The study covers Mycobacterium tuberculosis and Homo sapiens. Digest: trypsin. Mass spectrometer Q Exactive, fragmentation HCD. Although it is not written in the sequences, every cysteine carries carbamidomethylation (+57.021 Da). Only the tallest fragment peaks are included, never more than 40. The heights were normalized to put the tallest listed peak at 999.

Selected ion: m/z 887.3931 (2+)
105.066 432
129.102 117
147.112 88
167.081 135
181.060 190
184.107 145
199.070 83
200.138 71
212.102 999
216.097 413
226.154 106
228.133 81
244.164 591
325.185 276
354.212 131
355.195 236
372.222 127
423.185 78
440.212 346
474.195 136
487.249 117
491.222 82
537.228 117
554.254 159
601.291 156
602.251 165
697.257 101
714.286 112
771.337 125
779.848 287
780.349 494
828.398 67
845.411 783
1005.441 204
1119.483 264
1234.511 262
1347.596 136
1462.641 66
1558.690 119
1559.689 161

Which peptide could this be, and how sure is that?
SQPNLDNCPFNDQPK 0.99

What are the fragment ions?
147.11 [y(1)+ +K] | 244.16 [y(2)+ +P] | 372.22 [y(3)+ +Q] | 487.25 [y(4)+ +D] | 601.29 [y(5)+ +N] | 845.41 [y(7)+ +PF] | 1005.44 [y(8)+ +C] | 1119.48 [y(9)+ +N] | 1234.51 [y(10)+ +D] | 1347.60 [y(11)+ +L] | 1558.69 [y(13)+ +PN] | 779.85 [y(13)++] | 216.10 [b(2)+ +SQ] | 129.10 [y(1)-H2O+] | 226.15 [y(2)-H2O+] | 354.21 [y(3)-H2O+] | 355.20 [y(3)-NH3+] | 771.34 [y(13)-NH3++] | 199.07 [b(2)-NH3+] | 184.11 [PN-CO internal] | 200.14 [NL-CO internal] | 212.10 [PN internal] | 228.13 [NL internal] | 325.19 [PNL internal] | 440.21 [PNLD internal] | 474.20 [PFND internal] | 554.25 [PNLDN internal] | 602.25 [PFNDQ internal] | 714.29 [PNLDNC internal] | 780.35 [y(13)++ 13C] | 1559.69 [y(13)+ 13C]

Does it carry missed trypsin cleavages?
There are none.

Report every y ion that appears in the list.
y1, y2, y3, y4, y5, y7, y8, y9, y10, y11 and y13.